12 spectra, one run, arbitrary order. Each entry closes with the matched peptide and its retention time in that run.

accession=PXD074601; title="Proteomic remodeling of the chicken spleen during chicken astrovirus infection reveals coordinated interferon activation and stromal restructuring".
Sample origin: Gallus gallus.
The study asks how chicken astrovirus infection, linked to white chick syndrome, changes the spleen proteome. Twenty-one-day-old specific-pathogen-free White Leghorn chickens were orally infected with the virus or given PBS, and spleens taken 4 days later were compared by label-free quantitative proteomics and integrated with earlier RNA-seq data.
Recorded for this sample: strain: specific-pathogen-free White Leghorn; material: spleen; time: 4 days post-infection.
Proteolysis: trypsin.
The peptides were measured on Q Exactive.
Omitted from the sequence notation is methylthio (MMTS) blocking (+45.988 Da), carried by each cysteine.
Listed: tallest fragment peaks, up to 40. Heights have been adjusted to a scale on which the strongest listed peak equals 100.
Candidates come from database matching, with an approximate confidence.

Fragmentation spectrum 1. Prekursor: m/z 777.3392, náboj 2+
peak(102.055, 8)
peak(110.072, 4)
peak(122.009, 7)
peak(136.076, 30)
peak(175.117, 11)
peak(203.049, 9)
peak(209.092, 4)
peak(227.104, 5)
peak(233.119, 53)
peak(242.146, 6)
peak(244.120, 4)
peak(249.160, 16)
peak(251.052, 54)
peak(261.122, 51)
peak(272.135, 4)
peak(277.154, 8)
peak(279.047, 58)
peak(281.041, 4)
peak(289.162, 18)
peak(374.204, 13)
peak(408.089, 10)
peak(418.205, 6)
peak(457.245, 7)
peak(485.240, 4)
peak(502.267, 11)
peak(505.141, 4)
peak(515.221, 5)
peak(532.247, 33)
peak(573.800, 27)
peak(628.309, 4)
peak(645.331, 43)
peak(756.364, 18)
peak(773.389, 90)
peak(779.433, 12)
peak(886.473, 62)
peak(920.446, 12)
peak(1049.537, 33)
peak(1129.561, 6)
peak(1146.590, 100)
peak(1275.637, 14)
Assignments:
mz,ion
175.117,y1
289.162,y2
418.205,y3
532.247,y4
645.331,y5
773.389,y6
886.473,y7
1049.537,y8
1146.590,y9
573.800,y9++
1275.637,y10
279.047,b2
408.089,b3
505.141,b4
272.135,y2-NH3
515.221,y4-NH3
628.309,y5-NH3
756.364,y6-NH3
1129.561,y9-NH3
122.009,a1
251.052,a2
209.092,int(EP-H2O)
227.104,int(EP)
249.160,int(YI-CO)
261.122,int(PY)
277.154,int(YI)
374.204,int(PYI)
502.267,int(PYIQ)
102.055,E immonium
136.076,Y immonium
Best match: CEEPYIQINENR
Assignment confidence: firm, 99%
Eluted at 78.5 min

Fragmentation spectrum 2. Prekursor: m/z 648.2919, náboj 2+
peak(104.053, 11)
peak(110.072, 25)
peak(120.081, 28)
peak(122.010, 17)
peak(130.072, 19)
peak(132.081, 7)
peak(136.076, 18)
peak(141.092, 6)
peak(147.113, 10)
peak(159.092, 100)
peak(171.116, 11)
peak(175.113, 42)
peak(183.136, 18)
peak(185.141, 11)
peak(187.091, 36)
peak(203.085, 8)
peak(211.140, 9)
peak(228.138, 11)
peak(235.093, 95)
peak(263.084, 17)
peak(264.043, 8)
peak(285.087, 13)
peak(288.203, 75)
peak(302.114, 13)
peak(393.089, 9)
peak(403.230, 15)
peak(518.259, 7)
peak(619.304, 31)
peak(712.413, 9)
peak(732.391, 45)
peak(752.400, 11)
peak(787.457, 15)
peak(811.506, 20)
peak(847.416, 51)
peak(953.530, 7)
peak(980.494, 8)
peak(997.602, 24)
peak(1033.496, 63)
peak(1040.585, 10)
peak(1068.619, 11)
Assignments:
mz,ion
288.203,y2
403.230,y3
518.259,y4
619.304,y5
732.391,y6
847.416,y7
1033.496,y8
122.010,a1
235.093,a2
302.114,int(WD)
159.092,W immonium
Best match: CIWDLTDDIR
Assignment confidence: firm, 99%
Eluted at 137.0 min

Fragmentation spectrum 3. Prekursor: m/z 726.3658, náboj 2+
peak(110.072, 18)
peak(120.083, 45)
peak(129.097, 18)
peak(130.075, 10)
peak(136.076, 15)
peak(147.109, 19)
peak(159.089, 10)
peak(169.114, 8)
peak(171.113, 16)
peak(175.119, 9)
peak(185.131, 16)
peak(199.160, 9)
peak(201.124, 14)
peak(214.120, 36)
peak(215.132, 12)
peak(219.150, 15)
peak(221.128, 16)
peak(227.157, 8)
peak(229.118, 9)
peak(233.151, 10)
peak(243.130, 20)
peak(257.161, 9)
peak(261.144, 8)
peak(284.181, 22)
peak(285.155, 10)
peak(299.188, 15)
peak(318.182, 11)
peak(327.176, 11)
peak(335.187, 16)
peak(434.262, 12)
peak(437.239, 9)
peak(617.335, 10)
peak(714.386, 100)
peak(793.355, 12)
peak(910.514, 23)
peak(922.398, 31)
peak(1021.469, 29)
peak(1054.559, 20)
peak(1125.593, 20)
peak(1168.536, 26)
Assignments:
mz,ion
434.262,y4
793.355,y7
922.398,y8
1021.469,y9
1168.536,y10
171.113,b2
318.182,int(GIF)
120.083,F immonium
Best match: IGIFVEDEDVSTK
Assignment confidence: firm, 99%
Further peaks fit a co-eluting peptide: GGVIAGSPVPPEIMK (2+, m/z 726.40): b3 214.120, y5 617.335, y6 714.386, y10 1054.559, y11 1125.593
Eluted at 91.8 min

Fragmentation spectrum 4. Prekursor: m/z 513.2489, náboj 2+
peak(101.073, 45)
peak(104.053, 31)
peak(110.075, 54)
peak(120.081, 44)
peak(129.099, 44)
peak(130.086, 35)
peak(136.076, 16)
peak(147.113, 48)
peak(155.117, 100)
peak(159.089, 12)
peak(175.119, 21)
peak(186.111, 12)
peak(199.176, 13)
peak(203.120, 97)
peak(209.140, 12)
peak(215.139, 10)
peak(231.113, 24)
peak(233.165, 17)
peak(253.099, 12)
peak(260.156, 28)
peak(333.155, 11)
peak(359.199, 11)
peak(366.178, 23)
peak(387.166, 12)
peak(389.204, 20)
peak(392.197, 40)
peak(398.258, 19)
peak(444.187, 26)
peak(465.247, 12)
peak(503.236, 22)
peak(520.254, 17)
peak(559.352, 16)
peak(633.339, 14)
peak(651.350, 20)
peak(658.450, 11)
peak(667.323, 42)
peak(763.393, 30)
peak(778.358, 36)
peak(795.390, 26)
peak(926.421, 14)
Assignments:
mz,ion
147.113,y1
392.197,y4
520.254,y5
667.323,y6
795.390,y7
926.421,y8
231.113,b2
130.086,y1-NH3
778.358,y7-NH3
203.120,a2
333.155,int(FQG)
104.053,M immonium
120.081,F immonium
Best match: VMQFQGMGK
Assignment confidence: firm, 99%
Further peaks fit a co-eluting peptide: LDHVVSIIK (2+, m/z 512.31): b3 366.178, b4 465.247, b6 651.350, y6 658.450
Eluted at 58.6 min

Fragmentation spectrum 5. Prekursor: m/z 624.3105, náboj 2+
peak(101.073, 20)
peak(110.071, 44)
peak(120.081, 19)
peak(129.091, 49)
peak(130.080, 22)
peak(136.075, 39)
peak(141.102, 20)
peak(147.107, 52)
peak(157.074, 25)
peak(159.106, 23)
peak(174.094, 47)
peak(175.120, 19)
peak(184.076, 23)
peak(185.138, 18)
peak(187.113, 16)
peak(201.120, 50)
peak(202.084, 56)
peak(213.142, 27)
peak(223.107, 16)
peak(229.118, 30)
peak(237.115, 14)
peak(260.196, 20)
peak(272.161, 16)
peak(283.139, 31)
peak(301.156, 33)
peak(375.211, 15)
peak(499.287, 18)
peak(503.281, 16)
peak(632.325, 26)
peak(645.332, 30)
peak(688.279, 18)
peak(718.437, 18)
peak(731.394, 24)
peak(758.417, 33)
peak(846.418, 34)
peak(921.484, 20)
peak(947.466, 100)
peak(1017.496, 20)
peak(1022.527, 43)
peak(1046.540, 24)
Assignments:
mz,ion
260.196,y2
503.281,y4
632.325,y5
731.394,y6
846.418,y7
947.466,y8
1046.540,y9
202.084,b2
301.156,b3
283.139,b3-H2O
Best match: NSVTDVEQDIK
Assignment confidence: firm, 99%
Eluted at 66.1 min

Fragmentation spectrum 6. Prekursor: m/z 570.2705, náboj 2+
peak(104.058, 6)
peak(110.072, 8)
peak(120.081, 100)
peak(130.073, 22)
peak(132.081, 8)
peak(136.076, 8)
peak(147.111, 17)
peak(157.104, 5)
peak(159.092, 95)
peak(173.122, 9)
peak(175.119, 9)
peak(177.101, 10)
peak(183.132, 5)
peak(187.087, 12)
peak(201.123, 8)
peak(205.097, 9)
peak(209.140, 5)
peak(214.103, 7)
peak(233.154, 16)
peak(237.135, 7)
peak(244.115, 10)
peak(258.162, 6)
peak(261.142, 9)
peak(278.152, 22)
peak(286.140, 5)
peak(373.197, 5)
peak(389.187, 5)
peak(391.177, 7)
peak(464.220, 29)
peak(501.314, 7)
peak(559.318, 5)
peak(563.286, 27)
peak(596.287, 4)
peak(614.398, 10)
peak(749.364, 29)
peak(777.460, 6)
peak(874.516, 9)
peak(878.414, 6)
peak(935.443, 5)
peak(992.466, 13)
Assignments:
mz,ion
147.111,y1
278.152,y2
464.220,y4
563.286,y5
749.364,y6
935.443,y7
992.466,y8
205.097,b2
391.177,b3
389.187,y3-H2O
187.087,b2-H2O
177.101,a2
286.140,int(VGE)
120.081,F immonium
159.092,W immonium
Best match: FGWWVGEMK
Assignment confidence: firm, 99%
Further peaks fit a co-eluting peptide: HVMIDCSPYLQVVR (3+, m/z 569.28): y1 175.119, b2 237.135, y4 501.314, b5 596.287, y5 614.398, y6 777.460, y7 874.516
Eluted at 124.3 min

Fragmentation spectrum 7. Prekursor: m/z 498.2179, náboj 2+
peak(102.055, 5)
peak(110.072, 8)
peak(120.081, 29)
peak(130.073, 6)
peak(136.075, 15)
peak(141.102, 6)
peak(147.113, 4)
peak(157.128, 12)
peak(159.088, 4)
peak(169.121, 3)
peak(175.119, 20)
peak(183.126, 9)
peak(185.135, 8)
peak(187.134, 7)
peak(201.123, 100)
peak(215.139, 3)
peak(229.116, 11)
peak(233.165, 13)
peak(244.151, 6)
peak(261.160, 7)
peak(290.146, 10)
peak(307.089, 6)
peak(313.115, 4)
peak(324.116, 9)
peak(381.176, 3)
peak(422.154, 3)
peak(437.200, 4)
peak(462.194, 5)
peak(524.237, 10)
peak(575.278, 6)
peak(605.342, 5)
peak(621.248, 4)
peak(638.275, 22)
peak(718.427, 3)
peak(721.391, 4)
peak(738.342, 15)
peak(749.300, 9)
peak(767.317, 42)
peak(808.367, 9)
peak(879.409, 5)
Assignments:
mz,ion
175.119,y1
324.116,y2
437.200,y3
524.237,y4
638.275,y5
767.317,y6
229.116,b2
307.089,y2-NH3
621.248,y5-NH3
749.300,y6-H2O
201.123,a2
102.055,E immonium
Best match: DIENSICR
Assignment confidence: firm, 99%
Eluted at 80.7 min

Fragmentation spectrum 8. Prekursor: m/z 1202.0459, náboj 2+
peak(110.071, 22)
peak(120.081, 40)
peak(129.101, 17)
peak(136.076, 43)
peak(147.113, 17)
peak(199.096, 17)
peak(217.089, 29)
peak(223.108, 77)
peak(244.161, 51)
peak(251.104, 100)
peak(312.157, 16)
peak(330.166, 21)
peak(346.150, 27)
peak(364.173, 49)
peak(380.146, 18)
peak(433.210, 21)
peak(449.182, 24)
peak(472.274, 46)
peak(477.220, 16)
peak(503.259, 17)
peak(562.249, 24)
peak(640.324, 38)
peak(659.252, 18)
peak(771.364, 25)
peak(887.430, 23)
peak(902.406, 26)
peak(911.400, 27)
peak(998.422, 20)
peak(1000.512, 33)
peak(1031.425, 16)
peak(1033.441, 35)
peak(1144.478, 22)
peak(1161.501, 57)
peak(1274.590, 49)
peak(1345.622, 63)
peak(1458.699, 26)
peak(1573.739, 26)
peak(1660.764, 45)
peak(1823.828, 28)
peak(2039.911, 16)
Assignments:
mz,ion
147.113,y1
244.161,y2
503.259,y4
640.324,y5
771.364,y6
902.406,y7
1033.441,y8
1161.501,y9
1274.590,y10
1345.622,y11
1458.699,y12
1573.739,y13
1660.764,y14
1823.828,y15
2039.911,y17
251.104,b2
129.101,y1-H2O
1144.478,y9-NH3
433.210,b4-H2O
562.249,b5-H2O
223.108,a2
312.157,int(ISE-H2O)
330.166,int(ISE)
380.146,int(SEY)
110.071,H immonium
136.076,Y immonium
Best match: SYISEYSDLAIQMMMHMQPK
Assignment confidence: firm, 99%
Eluted at 171.8 min

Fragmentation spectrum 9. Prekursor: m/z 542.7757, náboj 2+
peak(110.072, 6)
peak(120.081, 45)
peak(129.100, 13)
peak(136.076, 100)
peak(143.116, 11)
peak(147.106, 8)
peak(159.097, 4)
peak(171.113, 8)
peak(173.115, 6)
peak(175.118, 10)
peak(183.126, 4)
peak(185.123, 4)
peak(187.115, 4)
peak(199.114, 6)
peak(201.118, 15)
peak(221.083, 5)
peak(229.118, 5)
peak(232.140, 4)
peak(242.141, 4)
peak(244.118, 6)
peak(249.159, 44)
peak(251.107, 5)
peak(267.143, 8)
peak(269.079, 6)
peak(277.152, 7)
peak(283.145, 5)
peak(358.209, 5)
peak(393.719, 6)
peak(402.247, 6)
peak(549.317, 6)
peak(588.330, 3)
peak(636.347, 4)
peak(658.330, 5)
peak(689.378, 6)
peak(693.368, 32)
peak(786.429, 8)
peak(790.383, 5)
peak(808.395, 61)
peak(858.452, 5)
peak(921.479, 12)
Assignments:
mz,ion
175.118,y1
232.140,y2
402.247,y4
549.317,y5
636.347,y6
693.368,y7
808.395,y8
921.479,y9
277.152,b2
790.383,y8-H2O
249.159,a2
171.113,int(GI)
229.118,int(LD)
120.081,F immonium
136.076,Y immonium
Best match: YLDGSFGIGR
Assignment confidence: firm, 99%
Eluted at 81.8 min

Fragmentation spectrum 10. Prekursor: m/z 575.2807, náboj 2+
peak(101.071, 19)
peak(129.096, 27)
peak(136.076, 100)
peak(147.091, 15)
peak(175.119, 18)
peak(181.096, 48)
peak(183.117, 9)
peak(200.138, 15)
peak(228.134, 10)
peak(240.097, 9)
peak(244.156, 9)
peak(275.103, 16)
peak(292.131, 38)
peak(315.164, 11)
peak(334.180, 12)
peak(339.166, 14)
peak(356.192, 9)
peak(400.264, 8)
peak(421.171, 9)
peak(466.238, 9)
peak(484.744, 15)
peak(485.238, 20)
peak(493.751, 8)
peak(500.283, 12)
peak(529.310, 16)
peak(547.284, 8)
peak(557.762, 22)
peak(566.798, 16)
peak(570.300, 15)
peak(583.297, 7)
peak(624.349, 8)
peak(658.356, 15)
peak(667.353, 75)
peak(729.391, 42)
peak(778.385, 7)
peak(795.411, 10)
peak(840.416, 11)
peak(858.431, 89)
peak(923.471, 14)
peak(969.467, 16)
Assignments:
mz,ion
400.264,y3
529.310,y4
658.356,y5
729.391,y6
858.431,y7
493.751,y8++
292.131,b2
421.171,b3
356.192,y6-H2O++
840.416,y7-H2O
969.467,y8-NH3
484.744,y8-H2O++
485.238,y8-NH3++
275.103,b2-NH3
101.071,Q immonium
136.076,Y immonium
Best match: YQEAEERPK
Assignment confidence: firm, 99%
Eluted at 17.9 min

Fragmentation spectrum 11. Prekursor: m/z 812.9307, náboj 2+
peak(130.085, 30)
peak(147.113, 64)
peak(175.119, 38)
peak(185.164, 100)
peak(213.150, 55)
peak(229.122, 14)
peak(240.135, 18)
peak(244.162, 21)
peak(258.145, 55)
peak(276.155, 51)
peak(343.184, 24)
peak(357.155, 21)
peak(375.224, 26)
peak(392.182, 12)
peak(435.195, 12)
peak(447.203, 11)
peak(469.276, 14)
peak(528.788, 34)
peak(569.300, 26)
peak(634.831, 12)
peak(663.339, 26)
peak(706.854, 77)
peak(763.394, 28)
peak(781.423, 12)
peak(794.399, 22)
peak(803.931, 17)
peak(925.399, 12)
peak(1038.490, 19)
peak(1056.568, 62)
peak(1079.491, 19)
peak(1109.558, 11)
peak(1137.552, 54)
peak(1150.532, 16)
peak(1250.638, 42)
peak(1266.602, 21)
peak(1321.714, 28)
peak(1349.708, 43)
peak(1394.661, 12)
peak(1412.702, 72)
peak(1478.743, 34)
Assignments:
mz,ion
147.113,y1
276.155,y2
375.224,y3
1056.568,y9
528.788,y9++
634.831,y11++
663.339,y12++
1412.702,y13
706.854,y13++
763.394,y14++
1137.552,b11
1250.638,b12
1349.708,b13
1478.743,b14
130.085,y1-NH3
258.145,y2-H2O
185.164,a2
1109.558,a11
1321.714,a13
803.931,precursor-H2O++
Best match: VISGPDGPREEIVEK
Assignment confidence: firm, 99%
Eluted at 49.2 min

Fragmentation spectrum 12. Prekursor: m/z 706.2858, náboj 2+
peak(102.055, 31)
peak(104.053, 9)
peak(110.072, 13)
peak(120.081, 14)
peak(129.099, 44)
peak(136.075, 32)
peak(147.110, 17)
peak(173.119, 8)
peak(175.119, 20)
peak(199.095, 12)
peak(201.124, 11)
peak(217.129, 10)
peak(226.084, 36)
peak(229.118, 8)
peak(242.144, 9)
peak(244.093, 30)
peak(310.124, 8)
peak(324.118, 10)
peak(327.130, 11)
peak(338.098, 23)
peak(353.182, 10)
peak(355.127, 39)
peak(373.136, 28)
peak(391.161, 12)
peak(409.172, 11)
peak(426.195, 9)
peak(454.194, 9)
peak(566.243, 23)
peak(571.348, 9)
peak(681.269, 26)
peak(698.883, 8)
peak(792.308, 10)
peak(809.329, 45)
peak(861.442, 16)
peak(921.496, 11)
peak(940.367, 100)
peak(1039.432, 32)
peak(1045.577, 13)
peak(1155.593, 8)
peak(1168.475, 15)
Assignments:
mz,ion
175.119,y1
324.118,y2
566.243,y4
681.269,y5
809.329,y6
940.367,y7
1039.432,y8
1168.475,y9
244.093,b2
373.136,b3
792.308,y6-NH3
226.084,b2-H2O
355.127,b3-H2O
454.194,b4-H2O
102.055,a1
201.124,int(EV-CO)
229.118,int(EV)
104.053,M immonium
Best match: ENEVMQDEICR
Assignment confidence: firm, 99%
Eluted at 80.1 min